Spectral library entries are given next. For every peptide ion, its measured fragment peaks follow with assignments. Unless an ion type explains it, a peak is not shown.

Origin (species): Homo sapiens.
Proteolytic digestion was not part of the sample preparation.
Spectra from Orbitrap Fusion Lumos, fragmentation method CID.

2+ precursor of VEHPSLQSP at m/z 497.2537
* [201.122]=4 a2
* [203.102]=37 y2
* [229.118]=4 b2
* [313.152]=3 y3-H2O
* [366.177]=21 b3
* [374.189]=4 y7-H2O(2+)
* [430.716]=13 b8-H2O(2+)
* [439.722]=26 b8(2+)
* [550.262]=4 b5
* [610.319]=5 y6-H2O
* [628.329]=4 y6
* [663.346]=16 b6
* [747.377]=5 y7-H2O
* [791.404]=97 b7
* [860.427]=5 b8-H2O
* [861.427]=5 b8-H2O M+1
* [878.436]=100 b8
Confidence: 99%

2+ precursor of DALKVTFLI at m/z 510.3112
* [159.076]=3 a2
* [187.071]=5 b2
* [233.164]=3 int. FL-CO
* [245.185]=8 y2
* [261.159]=7 int. FL
* [300.155]=9 b3
* [392.254]=23 y3
* [411.222]=2 b4-NH3
* [417.277]=1 y7(2+)
* [428.249]=7 b4
* [435.757]=4 b8-H2O(2+)
* [444.762]=38 b8(2+)
* [461.273]=2 int. VTFL
* [493.301]=5 y4
* [527.317]=6 b5
* [574.357]=3 y5-H2O
* [592.370]=7 y5
* [628.366]=36 b6
* [702.452]=2 y6-H2O
* [720.465]=19 y6
* [757.424]=2 b7-H2O
* [775.434]=35 b7
* [833.549]=14 y7
* [870.503]=8 b8-H2O
* [888.518]=100 b8
Confidence: 99%

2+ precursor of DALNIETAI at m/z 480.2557
* [304.186]=22 y3
* [414.198]=8 b4
* [415.218]=5 y4-H2O
* [433.228]=100 y4
* [510.254]=12 b5-NH3
* [527.282]=89 b5
* [546.313]=8 y5
* [642.345]=4 y6-H2O
* [656.324]=36 b6
* [755.428]=3 y7-H2O
* [757.369]=8 b7
* [810.400]=4 b8-H2O
* [811.383]=9 b8-NH3
* [828.409]=54 b8
Confidence: 99%

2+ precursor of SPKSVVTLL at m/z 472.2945
* [187.144]=5 int. TL-CO
* [215.138]=6 int. TL
* [245.185]=12 y2
* [313.187]=2 b3
* [341.199]=4 b7-H2O(2+)
* [346.233]=8 y3
* [350.205]=3 b7(2+)
* [397.741]=100 b8-H2O(2+)
* [406.746]=56 b8(2+)
* [445.305]=2 y4
* [499.286]=4 b5
* [598.355]=22 b6
* [681.397]=13 b7-H2O
* [699.402]=41 b7
* [794.475]=2 b8-H2O
* [812.486]=35 b8
Confidence: 99%

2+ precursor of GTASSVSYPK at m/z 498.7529
* [212.103]=21 b3-H2O
* [244.165]=96 y2
* [317.146]=21 b4
* [407.227]=93 y3
* [572.270]=21 b7-H2O
* [590.278]=30 b7
* [593.329]=51 y5
* [680.363]=87 y6
* [753.343]=16 b8
* [767.393]=100 y7
* [838.432]=77 y8
Confidence: 99%